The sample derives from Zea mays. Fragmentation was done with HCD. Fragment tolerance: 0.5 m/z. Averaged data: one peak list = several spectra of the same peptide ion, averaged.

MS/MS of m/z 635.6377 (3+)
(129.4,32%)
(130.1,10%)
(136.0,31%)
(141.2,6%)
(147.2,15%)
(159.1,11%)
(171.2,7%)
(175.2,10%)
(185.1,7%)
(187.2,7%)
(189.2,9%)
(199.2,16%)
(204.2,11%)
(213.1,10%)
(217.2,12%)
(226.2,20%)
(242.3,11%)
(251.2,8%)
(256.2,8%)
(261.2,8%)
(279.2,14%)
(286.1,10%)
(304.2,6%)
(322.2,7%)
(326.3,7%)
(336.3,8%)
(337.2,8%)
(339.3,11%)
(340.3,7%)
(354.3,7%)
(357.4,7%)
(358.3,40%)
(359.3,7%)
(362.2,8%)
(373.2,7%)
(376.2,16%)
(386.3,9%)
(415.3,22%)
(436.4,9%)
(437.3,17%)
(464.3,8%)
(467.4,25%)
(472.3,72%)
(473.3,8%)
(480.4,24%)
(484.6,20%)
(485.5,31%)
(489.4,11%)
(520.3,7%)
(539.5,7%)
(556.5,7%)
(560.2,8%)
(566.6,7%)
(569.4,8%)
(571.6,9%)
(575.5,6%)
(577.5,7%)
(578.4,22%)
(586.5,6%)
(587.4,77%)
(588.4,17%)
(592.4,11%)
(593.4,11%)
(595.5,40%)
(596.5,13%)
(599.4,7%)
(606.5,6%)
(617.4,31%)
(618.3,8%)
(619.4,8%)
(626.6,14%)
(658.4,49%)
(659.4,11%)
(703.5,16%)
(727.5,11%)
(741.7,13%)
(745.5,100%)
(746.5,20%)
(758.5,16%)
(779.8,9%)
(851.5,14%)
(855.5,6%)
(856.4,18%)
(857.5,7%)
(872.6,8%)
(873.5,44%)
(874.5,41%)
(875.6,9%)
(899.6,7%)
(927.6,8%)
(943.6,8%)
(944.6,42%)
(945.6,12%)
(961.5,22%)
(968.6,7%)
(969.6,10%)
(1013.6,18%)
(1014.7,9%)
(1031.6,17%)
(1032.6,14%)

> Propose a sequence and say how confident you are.
* KPQLQYDASESADGGPGGK (firm)

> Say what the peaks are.
y1 147.2
y2-NH3 187.2
y2 204.2
b2 226.2
y3 261.2
a3 326.3
b3-H2O 336.3
b3 354.3
y4 358.3
y4 13C 359.3
y9++ 373.2
y5 415.3
b7++ 437.3
b4 467.4
y6 472.3
y6 13C 473.3
b5-H2O 577.5
b5-NH3 578.4
y7 587.4
y7 13C 588.4
b5 595.5
b5 13C 596.5
y8 658.4
y8 13C 659.4
y9 745.5
y9 13C 746.5
b6 758.5
b17++ 851.5
b7-H2O 855.5
y10-H2O or b7-NH3 856.4
b7 873.5
b8-NH3 927.6
b8 944.6
b8 13C 945.6
y11 961.5
b9-H2O 1013.6
b9-H2O 13C 1014.7
b9 1031.6

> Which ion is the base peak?
The peak at m/z 745.5 is assigned to y9, which represents the last 9 residues (SADGGPGGK), charge 1+.